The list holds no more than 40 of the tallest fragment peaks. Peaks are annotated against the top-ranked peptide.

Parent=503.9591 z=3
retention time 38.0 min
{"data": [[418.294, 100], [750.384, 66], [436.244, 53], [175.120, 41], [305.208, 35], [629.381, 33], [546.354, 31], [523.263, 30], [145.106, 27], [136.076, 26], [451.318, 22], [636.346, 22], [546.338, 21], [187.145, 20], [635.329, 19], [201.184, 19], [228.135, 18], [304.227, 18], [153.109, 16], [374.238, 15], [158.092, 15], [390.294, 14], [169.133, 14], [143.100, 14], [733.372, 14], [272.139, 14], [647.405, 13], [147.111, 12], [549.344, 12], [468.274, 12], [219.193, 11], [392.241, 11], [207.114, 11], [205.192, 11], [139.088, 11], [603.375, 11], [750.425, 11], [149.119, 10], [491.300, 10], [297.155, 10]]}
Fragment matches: {"175.12": "y1", "523.26": "y4", "636.35": "y5", "750.38": "y6", "418.29": "b1", "546.35": "b2", "647.41": "b3", "158.09": "y1-NH3", "272.14": "y2-NH3", "733.37": "y6-NH3", "629.38": "b3-H2O", "228.14": "internal IN"}
Proposed sequence: [iTRAQ8plex]-LQTINLSFNR
Confidence: 0.99
Close rivals: -
Molecular formula: C60[13C]7H112N19[15N]O19; Calculated monoisotopic mass: 1508.8618 Da; Error: -4.2 ppm; Explained intensity: 45%; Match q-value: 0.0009; From protein: Leucine rich repeat containing 40 (LRRC40, A0ABI7ZHK5); Residues: 497-506; Taxon: Felis catus; Residues whose order the peaks leave open: S7-N9

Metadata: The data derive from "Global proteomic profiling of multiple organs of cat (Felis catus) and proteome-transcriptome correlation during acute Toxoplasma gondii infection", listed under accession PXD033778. Sample from Felis catus. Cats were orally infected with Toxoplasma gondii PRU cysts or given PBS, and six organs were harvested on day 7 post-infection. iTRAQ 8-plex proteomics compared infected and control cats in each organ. Conditions of this sample: time: 7 days post-infection. The peptides result from digestion with trypsin. The measurements were made on TripleTOF 5600.